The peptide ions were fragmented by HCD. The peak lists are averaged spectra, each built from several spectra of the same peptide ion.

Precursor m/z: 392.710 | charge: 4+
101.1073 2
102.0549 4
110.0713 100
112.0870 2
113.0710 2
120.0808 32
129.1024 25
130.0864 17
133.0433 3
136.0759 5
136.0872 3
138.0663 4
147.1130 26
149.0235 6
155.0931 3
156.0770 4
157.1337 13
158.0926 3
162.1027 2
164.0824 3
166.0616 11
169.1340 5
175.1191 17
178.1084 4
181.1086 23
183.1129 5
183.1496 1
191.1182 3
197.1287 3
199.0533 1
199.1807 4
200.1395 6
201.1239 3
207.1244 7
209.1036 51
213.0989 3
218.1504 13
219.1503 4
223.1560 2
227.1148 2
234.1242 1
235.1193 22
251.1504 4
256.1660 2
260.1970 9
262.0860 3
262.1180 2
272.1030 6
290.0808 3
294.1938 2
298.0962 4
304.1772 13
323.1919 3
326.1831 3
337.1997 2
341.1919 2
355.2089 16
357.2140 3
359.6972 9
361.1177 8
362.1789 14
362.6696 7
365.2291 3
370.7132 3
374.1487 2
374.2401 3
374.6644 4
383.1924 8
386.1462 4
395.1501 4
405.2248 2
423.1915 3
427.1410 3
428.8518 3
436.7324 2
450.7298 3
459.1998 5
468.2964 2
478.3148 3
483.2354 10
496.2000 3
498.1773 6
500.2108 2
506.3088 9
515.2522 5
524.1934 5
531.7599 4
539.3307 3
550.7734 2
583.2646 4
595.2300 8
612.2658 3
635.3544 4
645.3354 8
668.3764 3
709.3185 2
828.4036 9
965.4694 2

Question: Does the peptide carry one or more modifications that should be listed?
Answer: Yes, as follows: carbamidomethylation on C8.

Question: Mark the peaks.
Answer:
K immonium	101.1073
E immonium	102.0549
H immonium	110.0713
y1-H2O	129.1024
y1-NH3	130.0864
C(cam) immonium	133.0433
y1	147.1130
y3++	178.1084
a2	181.1086
y2-H2O	200.1395
y2-NH3	201.1239
int. PH-CO	207.1244
b2	209.1036
y2	218.1504
y2 13C	219.1503
int. IH-CO	223.1560
int. PH	235.1193
int. IH	251.1504
int. AIA	256.1660
int. C(cam)E-CO	262.0860
int. C(cam)E	290.0808
a3	294.1938
int. HC(cam)	298.0962
b3-H2O	304.1772
y3-H2O	337.1997
y3	355.2089
int. C(cam)EA	361.1177
b7++	370.7132
int. PHC(cam)	395.1501
int. HC(cam)E	427.1410
b8++	450.7298
y4	468.2964
a5	478.3148
y8++	483.2354
int. HC(cam)EA	498.1773
b5	506.3088
b9++	515.2522
int. PHC(cam)E	524.1934
y9++	531.7599
y5	539.3307
b10++	550.7734
int. PHC(cam)EA	595.2300
y6	668.3764
y7	828.4036
y8	965.4694

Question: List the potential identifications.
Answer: HAIAIPHC(cam)EAIHAK
How sure: high, 99%